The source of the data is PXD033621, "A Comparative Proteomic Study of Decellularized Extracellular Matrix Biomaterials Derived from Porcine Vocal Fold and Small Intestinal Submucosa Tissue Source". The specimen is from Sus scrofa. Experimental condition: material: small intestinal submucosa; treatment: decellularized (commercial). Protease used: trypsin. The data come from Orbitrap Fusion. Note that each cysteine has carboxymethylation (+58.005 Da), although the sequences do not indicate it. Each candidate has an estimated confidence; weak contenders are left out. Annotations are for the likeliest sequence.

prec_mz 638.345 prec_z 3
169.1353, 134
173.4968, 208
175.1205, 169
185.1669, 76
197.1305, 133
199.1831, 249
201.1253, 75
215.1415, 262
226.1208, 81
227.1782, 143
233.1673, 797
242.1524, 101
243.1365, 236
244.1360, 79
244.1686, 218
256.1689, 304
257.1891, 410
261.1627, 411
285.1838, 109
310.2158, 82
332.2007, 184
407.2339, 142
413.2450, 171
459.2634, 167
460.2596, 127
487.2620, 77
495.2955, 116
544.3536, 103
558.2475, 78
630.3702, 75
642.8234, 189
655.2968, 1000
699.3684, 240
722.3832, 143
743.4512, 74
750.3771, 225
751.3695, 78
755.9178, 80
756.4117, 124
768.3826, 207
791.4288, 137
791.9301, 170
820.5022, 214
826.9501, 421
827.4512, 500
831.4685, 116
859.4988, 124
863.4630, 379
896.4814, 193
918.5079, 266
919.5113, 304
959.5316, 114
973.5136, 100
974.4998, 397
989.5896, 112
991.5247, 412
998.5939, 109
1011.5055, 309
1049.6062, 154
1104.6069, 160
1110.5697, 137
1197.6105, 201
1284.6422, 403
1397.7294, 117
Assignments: 175.1205 = y1 | 655.2968 = y5 | 768.3826 = y6 | 896.4814 = y7 | 1011.5055 = y8 | 1110.5697 = y9 | 1197.6105 = y10 | 1284.6422 = y11 | 642.8234 = y11++ | 1397.7294 = y12 | 699.3684 = y12++ | 755.9178 = y13++ | 791.4288 = y14++ | 826.9501 = y15++ | 261.1627 = b2 | 332.2007 = b3 | 233.1673 = a2 | 256.1689 = int. LAA | 791.9301 = y14++ isotope | 827.4512 = y15++ isotope
Likeliest peptide: FLAAIISSVDKIP(+15.99)YGM(+15.99)R 60%; alternatively other 40%
Precursor neutral mass: 1912.013 Da